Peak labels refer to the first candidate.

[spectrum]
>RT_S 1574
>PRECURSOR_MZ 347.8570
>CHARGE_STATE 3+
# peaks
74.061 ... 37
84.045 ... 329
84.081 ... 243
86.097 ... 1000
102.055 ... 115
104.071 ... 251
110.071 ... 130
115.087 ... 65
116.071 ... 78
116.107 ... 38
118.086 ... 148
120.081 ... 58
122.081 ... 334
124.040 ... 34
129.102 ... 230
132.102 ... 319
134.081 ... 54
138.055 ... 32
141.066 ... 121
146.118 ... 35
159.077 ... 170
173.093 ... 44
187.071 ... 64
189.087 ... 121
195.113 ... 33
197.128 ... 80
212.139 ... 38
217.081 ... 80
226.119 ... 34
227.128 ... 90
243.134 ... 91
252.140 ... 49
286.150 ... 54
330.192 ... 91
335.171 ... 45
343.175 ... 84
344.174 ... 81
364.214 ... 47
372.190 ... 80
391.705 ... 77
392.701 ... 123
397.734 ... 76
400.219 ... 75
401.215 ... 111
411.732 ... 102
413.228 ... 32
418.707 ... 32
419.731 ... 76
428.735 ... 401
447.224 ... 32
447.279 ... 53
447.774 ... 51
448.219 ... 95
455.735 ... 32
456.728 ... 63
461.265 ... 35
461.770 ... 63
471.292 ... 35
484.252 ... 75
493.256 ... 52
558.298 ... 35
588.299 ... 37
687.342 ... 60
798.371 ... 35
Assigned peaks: y1 +L at 132.10, b2 +SE at 217.08, b3^2 +K at 173.09, b5 +KD at 588.30, b6^2 +P at 343.18, b7^2 +P at 391.71, b8^2 +Q at 455.74, y2-17 at 243.13, b8-17^2 at 447.22, a2 at 189.09, immonium E-18 at 84.05, immonium K-17 at 84.08, immonium L/I at 86.10, immonium E at 102.06
Best candidate: SEKKDPPQL (very strong, 98%)
Modifications: none | Monoisotopic mass: 1040.5502 Da | Bonds covered: 6 of 8 | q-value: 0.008 | Source protein: Protein TALPID3 (KIAA0586, Q9BVV6) | Residues: 788-796

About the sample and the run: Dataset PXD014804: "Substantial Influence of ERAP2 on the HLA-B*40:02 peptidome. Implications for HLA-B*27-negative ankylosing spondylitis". The sample is from Homo sapiens. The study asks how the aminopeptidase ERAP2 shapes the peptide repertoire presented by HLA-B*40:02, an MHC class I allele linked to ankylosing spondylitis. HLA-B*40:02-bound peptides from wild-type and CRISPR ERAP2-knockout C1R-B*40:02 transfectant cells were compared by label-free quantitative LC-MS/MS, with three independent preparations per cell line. Sample conditions: strain: HMy2.C1R transfected with HLA-B*40:02; material: B lymphoblastoid cells; extract: HLA class I-bound peptides (W6/32 immunoaffinity, acid elution). Note that the peptides were measured with no protease digestion. Data were collected with HCD fragmentation on Q Exactive.